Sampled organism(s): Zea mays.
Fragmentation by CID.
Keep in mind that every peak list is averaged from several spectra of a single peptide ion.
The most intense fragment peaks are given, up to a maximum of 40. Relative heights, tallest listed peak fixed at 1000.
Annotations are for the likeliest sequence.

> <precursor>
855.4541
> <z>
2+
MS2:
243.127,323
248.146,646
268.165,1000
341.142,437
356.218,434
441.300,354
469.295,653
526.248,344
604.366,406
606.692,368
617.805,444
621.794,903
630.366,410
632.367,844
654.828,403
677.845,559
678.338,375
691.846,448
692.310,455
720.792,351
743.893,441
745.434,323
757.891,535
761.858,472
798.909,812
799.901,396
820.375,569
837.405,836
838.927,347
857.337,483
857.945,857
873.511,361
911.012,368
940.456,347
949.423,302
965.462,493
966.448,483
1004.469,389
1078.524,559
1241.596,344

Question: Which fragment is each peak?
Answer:
m/z 837.405: y6+
m/z 965.462: y7+ +Q
m/z 1078.524: y8+ +I
m/z 1241.596: y9+ +Y
m/z 677.845: y10++ +L
m/z 798.909: y12++ +EL
m/z 243.127: b2+ +LE
m/z 356.218: b3+ +L
m/z 469.295: b4+ +L
m/z 632.367: b5+ +Y
m/z 745.434: b6+ +I
m/z 873.511: b7+ +Q
m/z 820.375: y6-NH3+
m/z 441.300: a4+
m/z 604.366: a5+
m/z 678.338: y10++ isotope

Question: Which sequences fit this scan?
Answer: LELLYIQWTEHHK (prob. 99%)

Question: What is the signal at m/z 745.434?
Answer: m/z 745.434 is labelled b6+, which refers to the first 6 residues (LELLYI), charge 1+.

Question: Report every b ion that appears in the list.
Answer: b2, b3, b4, b5, b6 and b7.

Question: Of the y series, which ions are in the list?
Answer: y6, y7, y8, y9, y10 and y12.